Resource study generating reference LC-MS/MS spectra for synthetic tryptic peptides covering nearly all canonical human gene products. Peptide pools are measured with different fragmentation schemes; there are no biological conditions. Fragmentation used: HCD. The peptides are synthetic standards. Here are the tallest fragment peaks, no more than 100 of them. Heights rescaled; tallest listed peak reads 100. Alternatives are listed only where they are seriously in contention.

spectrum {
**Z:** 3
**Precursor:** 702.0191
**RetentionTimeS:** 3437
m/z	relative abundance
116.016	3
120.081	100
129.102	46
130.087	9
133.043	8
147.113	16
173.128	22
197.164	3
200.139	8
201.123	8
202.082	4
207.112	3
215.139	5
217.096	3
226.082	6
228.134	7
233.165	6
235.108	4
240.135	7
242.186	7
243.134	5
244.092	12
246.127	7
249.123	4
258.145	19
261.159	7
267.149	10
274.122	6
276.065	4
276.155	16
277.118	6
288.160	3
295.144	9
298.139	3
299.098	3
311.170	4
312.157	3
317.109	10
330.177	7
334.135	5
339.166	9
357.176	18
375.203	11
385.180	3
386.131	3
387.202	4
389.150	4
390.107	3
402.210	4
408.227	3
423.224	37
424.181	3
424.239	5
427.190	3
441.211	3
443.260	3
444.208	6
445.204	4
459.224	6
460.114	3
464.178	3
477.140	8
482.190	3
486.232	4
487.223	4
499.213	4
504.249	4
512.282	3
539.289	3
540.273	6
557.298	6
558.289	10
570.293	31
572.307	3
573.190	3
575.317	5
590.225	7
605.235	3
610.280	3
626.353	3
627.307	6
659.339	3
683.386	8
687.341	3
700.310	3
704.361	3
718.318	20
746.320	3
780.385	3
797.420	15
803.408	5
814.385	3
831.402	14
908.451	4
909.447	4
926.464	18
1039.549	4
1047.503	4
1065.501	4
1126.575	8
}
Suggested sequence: LKSNDC[+57.0215]LFSLENLFFEK
Certainty: firm, 99%
Molecular formula: C96H146N22O29S; Matched intensity: 81%; Bonds covered: 13 of 16
Peaks accounted for: 120.081 [Imm-F]; 129.102 [y1-H2O+]; 130.087 [y1-NH3+]; 133.043 [Imm-C(cam)]; 147.113 [y1+]; 173.128 [int. SL-CO]; 200.139 [int. NL-CO]; 201.123 [int. SL]; 202.082 [int. SN]; 207.112 [int. FS-CO]; 215.139 [int. LE-CO]; 217.096 [int. FS-H2O]; 226.082 [int. EN-H2O]; 228.134 [int. NL]; 233.165 [int. LF-CO]; 235.108 [int. FS]; 242.186 [b2+]; 243.134 [int. LE]; 244.092 [int. EN]; 246.127 [int. C[+57.0215]L-CO]; 249.123 [int. FE-CO]; 258.145 [y2-H2O+]; 261.159 [int. LF]; 267.149 [int. FF-CO]; 274.122 [int. C[+57.0215]L]; 276.065 [int. DC[+57.0215]]; 276.155 [y2+]; 277.118 [int. FE]; 295.144 [int. FF]; 299.098 [int. SND-H2O]; 317.109 [int. SND]; 330.177 [int. KSN]; 339.166 [int. LEN-H2O]; 357.176 [int. LEN]; 375.203 [int. NLF]; 389.150 [int. DC[+57.0215]L]; 390.107 [int. NDC[+57.0215]]; 408.227 [int. LFF]; 423.224 [y3+]; 443.260 [b4+]; 444.208 [int. SLEN]; 445.204 [int. KSND]; 477.140 [int. SNDC[+57.0215]]; 540.273 [b5-H2O+]; 558.289 [b5+]; 570.293 [y4+]; 700.310 [b6-H2O+]; 718.318 [b6+]; 780.385 [y6-NH3+]; 797.420 [y6+]; 803.408 [a7+]; 814.385 [b7-NH3+]; 831.402 [b7+]; 908.451 [y7-H2O+]; 909.447 [y7-H2O+ M+1]; 926.464 [y7+]; 1039.549 [y8+]; 1047.503 [b9-H2O+]; 1065.501 [b9+]; 1126.575 [y9+]